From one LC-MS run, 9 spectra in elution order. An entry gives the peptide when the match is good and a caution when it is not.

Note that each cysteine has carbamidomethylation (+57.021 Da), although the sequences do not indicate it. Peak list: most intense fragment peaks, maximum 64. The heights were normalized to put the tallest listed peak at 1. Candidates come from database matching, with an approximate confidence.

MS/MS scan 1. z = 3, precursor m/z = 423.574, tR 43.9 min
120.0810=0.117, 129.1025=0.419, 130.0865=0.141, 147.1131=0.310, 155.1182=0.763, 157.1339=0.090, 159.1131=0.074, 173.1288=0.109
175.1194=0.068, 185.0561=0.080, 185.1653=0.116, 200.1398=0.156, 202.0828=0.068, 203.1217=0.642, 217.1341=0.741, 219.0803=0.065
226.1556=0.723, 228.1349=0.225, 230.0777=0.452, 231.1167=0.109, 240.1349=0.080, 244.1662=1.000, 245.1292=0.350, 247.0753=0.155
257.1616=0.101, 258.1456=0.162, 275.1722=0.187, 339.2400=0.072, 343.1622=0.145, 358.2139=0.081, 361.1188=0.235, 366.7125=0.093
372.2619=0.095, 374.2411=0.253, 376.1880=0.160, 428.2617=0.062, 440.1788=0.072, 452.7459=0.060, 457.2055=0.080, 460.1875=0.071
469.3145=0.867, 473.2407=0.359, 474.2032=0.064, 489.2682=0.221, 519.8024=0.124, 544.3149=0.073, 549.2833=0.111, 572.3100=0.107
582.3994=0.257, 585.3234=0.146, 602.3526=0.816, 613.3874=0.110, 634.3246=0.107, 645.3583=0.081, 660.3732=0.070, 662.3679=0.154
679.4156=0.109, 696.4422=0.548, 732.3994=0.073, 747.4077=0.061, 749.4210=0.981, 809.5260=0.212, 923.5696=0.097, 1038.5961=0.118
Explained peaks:
  244.17 y2
  469.31 y4
  226.16 y2-H2O
  203.12 a2
  696.44 y6
  129.10 y1-H2O
  147.11 y1
  582.40 y5
  361.12 int. MDN
  809.53 y7
  585.32 y10^2
  343.16 int. DNL
  130.09 y1-NH3
  519.80 y9^2
  1038.60 y9
  231.12 b2
  679.42 y6-NH3
  923.57 y8
  372.26 y3
  457.21 int. DNLN
  339.24 int. LPK
  460.19 b4
  474.20 int. MDNL
Sequences that fit:
- VMDNLNLPKPK [almost certain, 99%]
Monoisotopic mass: 1267.6958 Da

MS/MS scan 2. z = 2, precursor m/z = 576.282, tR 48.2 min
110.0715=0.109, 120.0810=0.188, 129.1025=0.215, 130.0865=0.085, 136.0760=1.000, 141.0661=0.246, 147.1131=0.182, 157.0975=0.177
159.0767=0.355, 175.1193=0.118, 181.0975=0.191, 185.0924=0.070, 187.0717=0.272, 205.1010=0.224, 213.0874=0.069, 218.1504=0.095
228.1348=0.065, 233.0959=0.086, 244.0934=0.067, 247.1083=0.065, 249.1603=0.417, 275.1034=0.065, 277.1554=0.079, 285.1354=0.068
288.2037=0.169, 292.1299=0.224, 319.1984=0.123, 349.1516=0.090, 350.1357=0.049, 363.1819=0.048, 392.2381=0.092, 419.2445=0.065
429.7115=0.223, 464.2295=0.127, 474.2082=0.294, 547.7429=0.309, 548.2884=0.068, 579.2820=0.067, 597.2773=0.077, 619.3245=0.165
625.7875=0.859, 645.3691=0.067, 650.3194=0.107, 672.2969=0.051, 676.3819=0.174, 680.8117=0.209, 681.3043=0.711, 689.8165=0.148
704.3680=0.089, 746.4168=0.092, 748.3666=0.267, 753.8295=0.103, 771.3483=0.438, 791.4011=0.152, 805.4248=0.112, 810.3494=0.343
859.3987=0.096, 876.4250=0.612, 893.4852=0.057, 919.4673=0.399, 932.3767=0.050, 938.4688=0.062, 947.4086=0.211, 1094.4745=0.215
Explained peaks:
  919.47 y8
  205.10 a2
  676.38 y6
  464.23 y4
  175.12 y1
  805.42 y7
  233.10 b2
  363.18 y3
Sequences that fit:
- TMNEVITGMR [highly likely, 90%]
Monoisotopic mass: 1150.5475 Da
Probably mixed in: GEYQGVFHCAMETAK [z=3] - y1 147.11, b2 187.07, y2 218.15, y3 319.20, b3 350.14, y5 579.28, y6 650.32, y7 810.35, y8 947.41, y9 1094.47

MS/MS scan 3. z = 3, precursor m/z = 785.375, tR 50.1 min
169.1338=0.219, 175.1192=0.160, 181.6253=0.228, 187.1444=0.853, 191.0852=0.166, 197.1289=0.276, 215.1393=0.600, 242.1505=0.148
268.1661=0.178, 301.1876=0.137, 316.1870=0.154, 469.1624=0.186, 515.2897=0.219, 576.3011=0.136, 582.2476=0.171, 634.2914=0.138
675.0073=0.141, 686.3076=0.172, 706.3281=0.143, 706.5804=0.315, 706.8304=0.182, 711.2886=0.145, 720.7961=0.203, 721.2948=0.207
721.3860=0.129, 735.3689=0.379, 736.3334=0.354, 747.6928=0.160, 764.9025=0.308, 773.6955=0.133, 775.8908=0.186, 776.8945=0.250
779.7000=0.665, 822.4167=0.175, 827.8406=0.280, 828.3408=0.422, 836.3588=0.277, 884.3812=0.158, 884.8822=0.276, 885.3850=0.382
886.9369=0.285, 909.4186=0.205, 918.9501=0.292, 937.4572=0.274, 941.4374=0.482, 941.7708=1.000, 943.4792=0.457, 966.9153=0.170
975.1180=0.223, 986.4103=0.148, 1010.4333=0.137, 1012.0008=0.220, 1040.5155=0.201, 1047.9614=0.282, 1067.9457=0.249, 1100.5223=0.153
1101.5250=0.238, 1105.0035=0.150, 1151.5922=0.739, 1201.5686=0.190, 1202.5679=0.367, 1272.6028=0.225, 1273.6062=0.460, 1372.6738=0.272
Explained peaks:
  779.70 parent-NH3^3
  943.48 y16^2
  764.90 y13^2
  886.94 y15^2
  1047.96 b18^2
  1012.00 y17^2
  515.29 y8^2
  1040.52 y18^2
  469.16 b4
  822.42 y14^2
  582.25 b5
  711.29 b6
  675.01 y17^3
  721.39 y12^2
Sequences that fit:
- NCGHLEDSPSLDQLREENLK [highly likely, 90%]
Monoisotopic mass: 2353.0968 Da | Species: Cricetulus griseus

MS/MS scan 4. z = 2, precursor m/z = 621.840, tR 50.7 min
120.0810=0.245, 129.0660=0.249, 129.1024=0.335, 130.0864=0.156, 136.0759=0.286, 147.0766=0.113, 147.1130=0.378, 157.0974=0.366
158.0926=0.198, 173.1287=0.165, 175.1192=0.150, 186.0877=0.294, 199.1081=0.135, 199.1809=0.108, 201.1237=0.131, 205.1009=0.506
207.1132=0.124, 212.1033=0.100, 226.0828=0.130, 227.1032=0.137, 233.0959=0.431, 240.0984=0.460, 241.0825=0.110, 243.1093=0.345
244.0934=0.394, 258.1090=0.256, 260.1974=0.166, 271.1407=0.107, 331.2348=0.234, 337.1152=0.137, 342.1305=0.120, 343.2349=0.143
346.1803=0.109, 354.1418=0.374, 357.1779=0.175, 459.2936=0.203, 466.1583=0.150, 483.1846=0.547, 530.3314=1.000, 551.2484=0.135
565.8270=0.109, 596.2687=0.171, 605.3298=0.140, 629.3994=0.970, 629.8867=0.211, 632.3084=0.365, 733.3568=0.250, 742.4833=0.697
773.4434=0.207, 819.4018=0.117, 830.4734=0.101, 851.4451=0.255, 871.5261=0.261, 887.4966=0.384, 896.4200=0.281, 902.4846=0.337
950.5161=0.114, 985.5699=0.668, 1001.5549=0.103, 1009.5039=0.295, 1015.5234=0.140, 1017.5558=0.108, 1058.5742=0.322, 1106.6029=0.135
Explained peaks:
  530.33 y5
  629.40 y6
  742.48 y7
  985.57 y9
  483.18 b4-H2O
  240.10 b2-H2O
  147.11 y1
  354.14 b3-H2O
  129.10 y1-H2O
  871.53 y8
  258.11 b2
  331.23 y3
  459.29 y4
  357.18 int. NEL
  596.27 b5-H2O
  260.20 y2
  130.09 y1-NH3
  241.08 b2-NH3
  271.14 int. AQA
Sequences that fit:
- EQNELVAQALK [almost certain, 99%]
Monoisotopic mass: 1241.6616 Da
Probably mixed in: TMLYTPQEMK [z=2] - b2 233.10, b3 346.18, y5 632.31, y6 733.36, y7 896.42, y8 1009.50

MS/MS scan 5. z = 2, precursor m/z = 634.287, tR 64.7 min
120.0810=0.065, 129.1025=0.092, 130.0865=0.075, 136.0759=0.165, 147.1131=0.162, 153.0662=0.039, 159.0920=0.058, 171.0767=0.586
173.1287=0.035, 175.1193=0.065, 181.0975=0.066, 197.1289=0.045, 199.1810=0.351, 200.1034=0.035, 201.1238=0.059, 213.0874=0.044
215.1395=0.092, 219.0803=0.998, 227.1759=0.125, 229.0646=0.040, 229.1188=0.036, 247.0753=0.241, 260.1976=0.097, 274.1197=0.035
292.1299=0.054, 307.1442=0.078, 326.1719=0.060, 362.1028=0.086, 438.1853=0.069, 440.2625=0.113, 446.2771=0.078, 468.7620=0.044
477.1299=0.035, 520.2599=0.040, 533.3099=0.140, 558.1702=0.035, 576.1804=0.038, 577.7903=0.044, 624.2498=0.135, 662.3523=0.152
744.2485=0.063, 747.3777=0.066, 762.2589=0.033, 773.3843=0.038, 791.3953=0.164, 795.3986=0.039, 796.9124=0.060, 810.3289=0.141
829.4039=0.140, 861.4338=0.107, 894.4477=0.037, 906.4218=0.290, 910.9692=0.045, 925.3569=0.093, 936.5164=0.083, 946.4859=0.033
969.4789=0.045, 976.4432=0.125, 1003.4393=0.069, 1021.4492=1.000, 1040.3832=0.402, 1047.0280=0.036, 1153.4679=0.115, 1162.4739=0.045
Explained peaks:
  136.08 Y immonium
  147.11 y1
  976.44 y8
  129.10 y1-H2O
  130.09 y1-NH3
  120.08 F immonium
  292.13 b2
  274.12 b2-H2O
Sequences that fit:
- YQFDAFYGEK [about even, 45%]
Probably mixed in: DMDDEESWIK [z=2] - b2 247.08, y2 260.20, b3 362.10, y3 446.28, b4 477.13, y4 533.31, y5 662.35, y6 791.40, y7 906.42, y8 1021.45

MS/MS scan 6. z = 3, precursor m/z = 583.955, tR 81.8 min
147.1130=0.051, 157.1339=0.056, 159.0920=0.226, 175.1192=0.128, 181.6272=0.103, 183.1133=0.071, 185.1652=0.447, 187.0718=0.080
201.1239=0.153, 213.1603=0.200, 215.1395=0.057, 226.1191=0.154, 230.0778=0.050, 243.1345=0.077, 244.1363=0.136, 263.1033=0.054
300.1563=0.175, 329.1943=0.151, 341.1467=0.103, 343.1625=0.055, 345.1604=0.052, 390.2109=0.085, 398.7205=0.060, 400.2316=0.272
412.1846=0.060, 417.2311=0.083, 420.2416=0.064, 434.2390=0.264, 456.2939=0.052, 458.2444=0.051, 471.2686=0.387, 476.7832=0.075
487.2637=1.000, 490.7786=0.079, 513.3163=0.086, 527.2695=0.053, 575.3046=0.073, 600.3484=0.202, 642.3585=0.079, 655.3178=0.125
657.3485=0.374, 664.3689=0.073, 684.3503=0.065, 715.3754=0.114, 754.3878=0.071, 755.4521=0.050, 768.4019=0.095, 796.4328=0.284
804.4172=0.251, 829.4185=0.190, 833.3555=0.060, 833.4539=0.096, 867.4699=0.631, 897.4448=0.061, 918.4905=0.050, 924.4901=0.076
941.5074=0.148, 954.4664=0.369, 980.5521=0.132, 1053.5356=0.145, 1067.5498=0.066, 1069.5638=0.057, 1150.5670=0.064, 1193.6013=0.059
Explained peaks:
  471.27 y5
  657.35 y6
  400.23 y4
  804.42 y7
  159.09 W immonium
  226.12 int. AGP
  201.12 a2
  329.19 y3
  175.12 y1
  833.36 b8
Sequences that fit:
- EVSTGTEELFWAAGPR [highly likely, 90%]
Monoisotopic mass: 1748.8370 Da | Species: Cricetulus griseus
Probably mixed in: LVGGMVSYLNDLPSQR [z=3] - b2 213.16, y3 390.21, b5 458.24, y4 487.26, y5 600.35, y6 715.38, y7 829.42

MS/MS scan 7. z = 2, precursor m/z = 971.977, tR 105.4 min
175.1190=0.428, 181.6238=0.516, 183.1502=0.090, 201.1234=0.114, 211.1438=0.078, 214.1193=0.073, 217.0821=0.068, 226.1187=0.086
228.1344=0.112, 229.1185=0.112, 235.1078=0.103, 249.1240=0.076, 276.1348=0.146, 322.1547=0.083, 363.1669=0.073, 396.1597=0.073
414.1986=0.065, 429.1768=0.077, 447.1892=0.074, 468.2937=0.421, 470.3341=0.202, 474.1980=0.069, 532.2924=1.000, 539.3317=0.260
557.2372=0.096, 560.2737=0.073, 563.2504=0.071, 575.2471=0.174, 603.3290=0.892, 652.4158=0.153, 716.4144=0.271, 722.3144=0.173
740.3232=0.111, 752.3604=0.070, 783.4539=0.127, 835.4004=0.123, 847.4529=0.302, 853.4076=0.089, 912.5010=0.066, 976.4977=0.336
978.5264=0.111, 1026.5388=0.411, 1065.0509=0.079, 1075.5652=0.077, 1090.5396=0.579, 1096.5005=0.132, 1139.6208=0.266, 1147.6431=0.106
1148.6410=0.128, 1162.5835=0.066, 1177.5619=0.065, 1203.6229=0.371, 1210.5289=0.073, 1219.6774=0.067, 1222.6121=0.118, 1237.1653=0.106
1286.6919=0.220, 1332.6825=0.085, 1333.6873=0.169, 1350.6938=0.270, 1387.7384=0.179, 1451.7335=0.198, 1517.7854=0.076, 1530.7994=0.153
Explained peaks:
  532.29 y4
  603.33 y5
  1090.54 y9
  175.12 y1
  468.29 y4-CH4SO
  1026.54 y9-CH4SO
  1203.62 y10
  976.50 y8
  847.45 y7
  716.41 y6
  1350.69 y11
  1139.62 y10-CH4SO
  539.33 y5-CH4SO
  1286.69 y11-CH4SO
  1451.73 y12
  1387.74 y12-CH4SO
  575.25 b6-H2O
  722.31 b7-H2O
  652.42 y6-CH4SO
  276.13 b3
  1096.50 b10
  783.45 y7-CH4SO
  835.40 b8-H2O
  228.13 int. LN
  740.32 b7
  235.11 int. FS
  183.15 int. PI-CO
  853.41 b8
  1332.68 y11-H2O
  322.15 y2
  211.14 int. PI
  249.12 int. TF
  363.17 b4
  474.20 b5-H2O
  217.08 int. SE
  912.50 y8-CH4SO
Sequences that fit:
- AGFSETFLNEMIAPIM(+15.99)R [almost certain, 99%]
Monoisotopic mass: 1941.9329 Da | Species: Cricetulus griseus

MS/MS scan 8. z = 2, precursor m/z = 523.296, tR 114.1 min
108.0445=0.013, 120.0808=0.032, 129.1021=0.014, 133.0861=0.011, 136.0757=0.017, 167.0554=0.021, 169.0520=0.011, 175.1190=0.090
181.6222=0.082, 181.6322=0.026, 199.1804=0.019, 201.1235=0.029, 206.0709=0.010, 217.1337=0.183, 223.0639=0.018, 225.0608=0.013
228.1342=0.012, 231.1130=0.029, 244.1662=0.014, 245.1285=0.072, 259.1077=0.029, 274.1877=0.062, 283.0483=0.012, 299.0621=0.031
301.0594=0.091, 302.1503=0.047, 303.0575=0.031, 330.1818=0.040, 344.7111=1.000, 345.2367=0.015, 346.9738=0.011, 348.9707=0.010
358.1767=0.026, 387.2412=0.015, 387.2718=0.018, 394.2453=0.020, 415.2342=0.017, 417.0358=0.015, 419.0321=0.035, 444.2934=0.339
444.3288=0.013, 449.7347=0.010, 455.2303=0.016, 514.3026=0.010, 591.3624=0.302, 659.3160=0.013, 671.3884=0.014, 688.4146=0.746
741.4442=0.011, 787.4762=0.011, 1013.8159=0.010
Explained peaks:
  344.71 y6^2
  688.41 y6
  444.29 y4
  591.36 y5
  217.13 int. PF-CO
  175.12 y1
  245.13 int. PF
  274.19 y2
  302.15 int. PFG
  330.18 a3
  120.08 F immonium
  231.11 a2
  259.11 b2
  358.18 b3
  394.25 y7^2
  387.27 y3
  415.23 int. PFGL
  455.23 b4
  671.39 y6-NH3
  659.32 b6
  787.48 y7
  514.30 int. PFGLV
Sequences that fit:
- (-17.03)-QFVPFGLVR [almost certain, 99%]
Monoisotopic mass: 1044.5757 Da | Species: Cricetulus griseus

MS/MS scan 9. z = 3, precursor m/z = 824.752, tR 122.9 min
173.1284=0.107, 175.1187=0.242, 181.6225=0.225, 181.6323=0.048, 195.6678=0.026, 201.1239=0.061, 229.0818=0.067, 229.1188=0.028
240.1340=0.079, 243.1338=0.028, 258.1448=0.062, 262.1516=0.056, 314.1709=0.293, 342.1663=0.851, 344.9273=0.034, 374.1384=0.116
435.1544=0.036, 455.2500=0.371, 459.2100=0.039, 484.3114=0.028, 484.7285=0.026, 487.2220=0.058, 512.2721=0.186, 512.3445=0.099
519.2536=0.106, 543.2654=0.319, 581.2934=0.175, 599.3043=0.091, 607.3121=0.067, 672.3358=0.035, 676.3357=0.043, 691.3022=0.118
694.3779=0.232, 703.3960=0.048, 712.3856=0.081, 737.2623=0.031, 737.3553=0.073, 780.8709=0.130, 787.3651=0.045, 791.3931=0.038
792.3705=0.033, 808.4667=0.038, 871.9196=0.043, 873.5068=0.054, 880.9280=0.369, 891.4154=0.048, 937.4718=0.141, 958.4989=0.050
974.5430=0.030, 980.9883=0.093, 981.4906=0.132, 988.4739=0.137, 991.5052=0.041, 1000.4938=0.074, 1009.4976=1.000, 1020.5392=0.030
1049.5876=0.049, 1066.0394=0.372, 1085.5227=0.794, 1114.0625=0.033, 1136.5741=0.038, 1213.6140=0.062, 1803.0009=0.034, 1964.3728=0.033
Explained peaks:
  1009.50 y19^2
  342.17 b3
  1085.52 y10
  1066.04 y20^2
  455.25 b4
  880.93 y16^2
  543.27 y10^2
  314.17 a3
  175.12 y1
  694.38 b7-H2O
  512.27 b5
  581.29 b6-H2O
  937.47 y17^2
  988.47 y9
  981.49 y18^2 iso1
  780.87 y14^2
  691.30 y6
  173.13 int. SI-CO
  519.25 y4
  980.99 y18^2
  599.30 b6
  712.39 b7
  240.13 int. EK-H2O
  1000.49 y19-H2O^2
  737.36 y13^2
  229.08 b2
  607.31 y11^2
  258.14 int. EK
  1213.61 y11
  201.12 int. SI
  262.15 y2
  891.42 y8
  787.37 y7-NH3
  871.92 y16-H2O^2
  435.15 int. SSME
  1114.06 y21-NH3^2
  229.12 int. DL
Sequences that fit:
- (+42.01)-ADLLGSILSSMEKPPSLGDQESR [almost certain, 99%]
Monoisotopic mass: 2471.2214 Da | Species: Cricetulus griseus

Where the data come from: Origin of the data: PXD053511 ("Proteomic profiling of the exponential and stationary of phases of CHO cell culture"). The sample was taken from Cricetulus griseus. Sample details: strain: CHO-K1GS (non-antibody producing); material: cell pellet; medium: CD FortiCHO with 4 mM L-glutamine; treatment: cycloheximide before harvest; dose: 100 µg/ml for 5 min; time: 96 h (exponential phase). Digestion was done with trypsin. Instrument and fragmentation method: Orbitrap Eclipse, HCD.